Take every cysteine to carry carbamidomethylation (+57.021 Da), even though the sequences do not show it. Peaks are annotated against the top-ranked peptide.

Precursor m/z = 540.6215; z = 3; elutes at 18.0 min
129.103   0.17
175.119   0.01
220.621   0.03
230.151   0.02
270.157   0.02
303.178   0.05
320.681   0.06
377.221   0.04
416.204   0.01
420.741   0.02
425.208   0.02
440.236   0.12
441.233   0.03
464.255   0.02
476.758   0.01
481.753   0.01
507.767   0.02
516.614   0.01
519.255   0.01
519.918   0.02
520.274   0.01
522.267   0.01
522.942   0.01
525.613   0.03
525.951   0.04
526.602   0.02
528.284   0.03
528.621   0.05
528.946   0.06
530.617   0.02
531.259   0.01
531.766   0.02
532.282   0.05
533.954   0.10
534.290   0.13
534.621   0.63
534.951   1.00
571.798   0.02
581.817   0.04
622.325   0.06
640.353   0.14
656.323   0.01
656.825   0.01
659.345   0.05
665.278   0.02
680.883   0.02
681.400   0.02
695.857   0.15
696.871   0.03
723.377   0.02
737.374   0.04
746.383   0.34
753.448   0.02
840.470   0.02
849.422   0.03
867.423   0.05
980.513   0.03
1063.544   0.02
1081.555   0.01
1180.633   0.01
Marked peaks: 175.119 = y1+; 303.178 = y2+; 440.236 = y3+; 220.621 = y3++; 270.157 = y4++; 640.353 = y5+; 320.681 = y5++; 753.448 = y6+; 840.470 = y7+; 420.741 = y7++; 464.255 = y8++; 507.767 = y9++; 571.798 = y10++; 622.325 = y11++; 695.857 = y12++; 746.383 = y13++; 230.151 = b2+; 377.221 = b3+; 867.423 = b8+; 980.513 = b9+; 1081.555 = b10+; 1180.633 = b11+; 659.345 = b12++; 723.377 = b13++; 737.374 = y13-H2O++; 849.422 = b8-H2O+; 425.208 = b8-H2O++; 481.753 = b9-H2O++; 1063.544 = b10-H2O+; 532.282 = b10-H2O++; 581.817 = b11-H2O++; 534.621 = p-H2O+++; 534.951 = p-NH3+++
Rank 1: KTFTQSSSLTVHQR
How sure: 99%
Other possibilities: none
Mods: none; Calculated mass: 1618.8427 Da; Precursor error: -0.0 ppm; Matched intensity: 78%; Neutral mass: 1618.843 Da

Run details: MS2 fragmentation method: HCD. The sample consists of synthetic peptides.